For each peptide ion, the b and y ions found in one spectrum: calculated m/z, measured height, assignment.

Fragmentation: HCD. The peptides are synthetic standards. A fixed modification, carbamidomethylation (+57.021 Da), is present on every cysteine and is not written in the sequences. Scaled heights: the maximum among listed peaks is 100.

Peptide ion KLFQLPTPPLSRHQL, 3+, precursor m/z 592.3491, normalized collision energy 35
> 474.275 100 "y8++"
> 850.489 85 "y7"
> 947.542 47 "y8"
> 630.397 45 "b5"
> 425.748 33 "y7++"
> 828.498 25 "b7"
> 753.437 19 "y6"
> 640.353 16 "y5"
> 364.229 12 "b6++"
> 1145.643 12 "y10"
> 517.313 9 "b4"
> 132.102 8 "y1"
> 1048.590 6 "y9"
> 242.186 4 "b2"
> 573.325 4 "y10++"
> 397.219 3 "y3"
> 414.753 3 "b7++"
> 260.160 2 "y2"
> 553.320 2 "y4"
> 629.867 2 "y11++"
> 727.450 2 "b6"
> 259.160 1 "b4++"

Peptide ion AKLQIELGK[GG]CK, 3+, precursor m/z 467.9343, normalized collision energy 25
> 606.303 100 "y4"
> 719.387 61 "y5"
> 683.409 52 "b6"
> 554.366 28 "b5"
> 601.832 26 "y9++"
> 360.197 24 "y5++"
> 441.282 23 "b4"
> 549.281 23 "y3"
> 307.143 19 "y2"
> 342.208 15 "b6++"
> 848.429 15 "y6"
> 303.655 12 "y4++"
> 200.139 11 "b2"
> 147.113 6 "y1"
> 665.879 6 "y10++"
> 961.514 6 "y7"
> 275.144 5 "y3++"
> 796.493 5 "b7"
> 277.687 3 "b5++"
> 313.223 3 "b3"
> 398.750 3 "b7++"
> 481.260 3 "y7++"
> 221.145 2 "b4++"
> 424.718 2 "y6++"
> 548.330 1 "b9++"
> 853.514 1 "b8"

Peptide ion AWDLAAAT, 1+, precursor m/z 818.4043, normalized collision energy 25
> 628.309 100 "b6"
> 699.346 87 "b7"
> 557.272 61 "b5"
> 373.151 51 "b3"
> 486.235 30 "b4"
> 258.124 8 "b2"
> 446.261 7 "y5"
> 333.177 4 "y4"
> 120.066 1 "y1"

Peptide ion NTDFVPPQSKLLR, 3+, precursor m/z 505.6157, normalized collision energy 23
> 469.793 100 "y8++"
> 650.375 60 "y11++"
> 592.861 23 "y10++"
> 216.098 21 "b2"
> 519.327 21 "y9++"
> 938.578 8 "y8"
> 331.125 5 "b3"
> 478.193 4 "b4"
> 421.266 3 "y7++"
> 577.262 3 "b5"
> 700.898 3 "y12++"
> 841.525 3 "y7"
> 616.414 1 "y5"

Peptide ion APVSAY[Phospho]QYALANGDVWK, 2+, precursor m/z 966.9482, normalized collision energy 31
> 789.389 100 "y7"
> 973.510 88 "y9"
> 169.097 82 "b2"
> 902.473 70 "y8"
> 1136.573 70 "y10"
> 333.192 68 "y2"
> 718.352 60 "y6"
> 604.309 48 "y5"
> 268.166 37 "b3"
> 1578.699 33 "y13"
> 1507.662 32 "y12"
> 355.198 30 "b4"
> 960.386 30 "b8"
> 1031.423 30 "b9"
> 1264.632 30 "y11"
> 1665.731 30 "y14"
> 669.264 29 "b6"
> 432.261 27 "y3"
> 1144.507 15 "b10"
> 426.235 14 "b5"
> 931.430 12 "y16++"
> 147.113 10 "y1"
> 797.323 9 "b7"

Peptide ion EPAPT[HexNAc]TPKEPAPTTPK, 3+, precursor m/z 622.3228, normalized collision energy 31
> 244.166 100 "y2"
> 1065.594 59 "y10"
> 711.404 54 "y7"
> 543.314 47 "y5"
> 533.301 19 "y10++"
> 583.824 16 "y11++"
> 345.213 14 "y3"
> 272.160 12 "y5++"
> 356.205 11 "y7++"
> 784.414 11 "y13++"
> 840.446 10 "y8"
> 1166.642 9 "y11"
> 147.113 6 "y1"
> 227.103 5 "b2"
> 614.351 4 "y6"
> 968.541 4 "y9"
> 298.140 3 "b3"
> 446.261 3 "y4"
> 484.774 3 "y9++"
> 819.933 3 "y14++"

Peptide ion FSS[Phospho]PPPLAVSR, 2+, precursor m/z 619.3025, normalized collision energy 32
> 642.393 100 "y6"
> 739.446 57 "y7"
> 418.753 38 "y8++"
> 836.499 35 "y8"
> 370.227 32 "y7++"
> 175.119 6 "y1"
> 432.257 5 "y4"
> 235.108 4 "b2"
> 321.700 4 "y6++"
> 402.106 4 "b3"
> 262.151 3 "y2"
> 361.219 3 "y3"
> 545.341 3 "y5"
> 1003.497 1 "y9"

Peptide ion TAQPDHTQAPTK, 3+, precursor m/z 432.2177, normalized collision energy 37
> 345.213 100 "y3"
> 147.113 62 "y1"
> 173.092 56 "b2"
> 248.160 43 "y2"
> 645.357 42 "y6"
> 416.250 34 "y4"
> 650.289 29 "b6"
> 391.711 28 "y7++"
> 782.416 24 "y7"
> 994.495 17 "y9"
> 497.751 15 "y9++"
> 301.151 13 "b3"
> 897.442 13 "y8"
> 449.225 12 "y8++"
> 544.309 10 "y5"
> 173.110 4 "y3++"

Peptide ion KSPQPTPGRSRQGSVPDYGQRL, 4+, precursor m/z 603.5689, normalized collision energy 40
> 636.346 100 "y5"
> 657.677 62 "y18+++"
> 732.714 61 "y20+++"
> 761.724 47 "y21+++"
> 848.426 17 "y7"
> 700.363 15 "y19+++"
> 424.717 14 "y7++"
> 751.373 12 "y6"
> 216.134 10 "b2"
> 732.887 10 "b14++"
> 157.097 8 "b3++"
> 660.860 8 "b12++"
> 986.011 8 "y18++"
> 473.283 7 "y4"
> 132.102 6 "y1"
> 554.301 4 "b16+++"
> 591.643 4 "y16+++"
> 731.873 4 "y13++"
> 441.246 3 "b4"
> 625.326 3 "y17+++"
> 809.924 3 "y14++"
> 540.285 1 "y14+++"
> 559.292 1 "y15+++"
> 688.357 1 "y12++"
> 947.495 1 "y8"